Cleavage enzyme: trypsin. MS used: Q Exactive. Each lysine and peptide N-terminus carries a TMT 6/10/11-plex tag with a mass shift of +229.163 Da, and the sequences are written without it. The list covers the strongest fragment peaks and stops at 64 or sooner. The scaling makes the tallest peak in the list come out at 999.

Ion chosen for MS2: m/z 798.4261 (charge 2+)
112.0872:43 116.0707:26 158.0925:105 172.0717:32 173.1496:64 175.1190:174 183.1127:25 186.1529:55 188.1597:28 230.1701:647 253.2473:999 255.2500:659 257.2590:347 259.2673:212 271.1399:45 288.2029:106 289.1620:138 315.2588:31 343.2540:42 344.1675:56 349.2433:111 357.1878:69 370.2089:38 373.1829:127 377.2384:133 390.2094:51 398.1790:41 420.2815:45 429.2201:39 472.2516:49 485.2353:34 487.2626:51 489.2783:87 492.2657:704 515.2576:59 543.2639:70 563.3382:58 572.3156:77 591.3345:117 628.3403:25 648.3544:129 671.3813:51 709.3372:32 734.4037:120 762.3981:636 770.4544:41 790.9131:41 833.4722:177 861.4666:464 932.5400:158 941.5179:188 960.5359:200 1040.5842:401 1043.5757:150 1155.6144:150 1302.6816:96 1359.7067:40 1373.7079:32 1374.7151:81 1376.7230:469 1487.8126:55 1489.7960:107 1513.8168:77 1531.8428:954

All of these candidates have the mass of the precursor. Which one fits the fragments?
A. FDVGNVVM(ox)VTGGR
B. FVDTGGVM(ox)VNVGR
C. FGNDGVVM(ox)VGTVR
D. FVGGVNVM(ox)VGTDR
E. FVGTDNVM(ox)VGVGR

The peptide is FDVGNVVM(ox)VTGGR (A).

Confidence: 0.99
Labelled peaks: {"112.0872": "immonium R-NH3", "158.0925": "y_1-NH3", "175.1190": "y_1", "230.1701": "whole tag", "271.1399": "VGN internal", "289.1620": "y_3", "349.2433": "a_1", "370.2089": "VGNV internal", "373.1829": "y_4-NH3", "377.2384": "b_1", "390.2094": "y_4", "472.2516": "y_5-NH3", "489.2783": "y_5", "492.2657": "b_2", "563.3382": "a_3", "572.3156": "y_6-CH4SO", "591.3345": "b_3", "648.3544": "b_4", "671.3813": "y_7-CH4SO", "734.4037": "a_5", "762.3981": "b_5", "770.4544": "y_8-CH4SO", "833.4722": "a_6", "861.4666": "b_6", "932.5400": "a_7", "941.5179": "y_10-CH4SO", "960.5359": "b_7", "1040.5842": "y_11-CH4SO", "1043.5757": "b_8-CH4SO", "1155.6144": "y_12-CH4SO"}